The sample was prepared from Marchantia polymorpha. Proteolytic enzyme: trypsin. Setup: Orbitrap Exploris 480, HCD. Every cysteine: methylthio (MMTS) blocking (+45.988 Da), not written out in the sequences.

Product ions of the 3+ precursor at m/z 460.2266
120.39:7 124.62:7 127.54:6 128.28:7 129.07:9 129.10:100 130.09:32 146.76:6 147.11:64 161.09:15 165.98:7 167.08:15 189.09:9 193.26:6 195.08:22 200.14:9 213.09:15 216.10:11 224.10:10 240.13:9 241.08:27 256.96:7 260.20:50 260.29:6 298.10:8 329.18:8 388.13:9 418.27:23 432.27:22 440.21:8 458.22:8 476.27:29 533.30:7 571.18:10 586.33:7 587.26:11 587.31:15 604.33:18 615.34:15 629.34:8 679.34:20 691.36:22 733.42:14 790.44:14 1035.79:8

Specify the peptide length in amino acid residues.
Peptide length = 12 residues.

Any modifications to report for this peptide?
No modification to report.

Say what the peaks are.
{"y1 +K": 147.11, "y2 +L": 260.20, "y4 +TD": 476.27, "y5 +Q": 604.33, "y6 +S": 691.36, "b2 +AK": 200.14, "b3 +E": 329.18, "b4 +E": 458.22, "b5 +E": 587.26, "y1-H2O": 129.10, "y1-NH3": 130.09, "y5-H2O": 586.33, "y5-NH3": 587.31, "b4-H2O": 440.21, "EEE internal": 388.13}

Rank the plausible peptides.
AKEEETSQTDLK
Probability correct: 0.99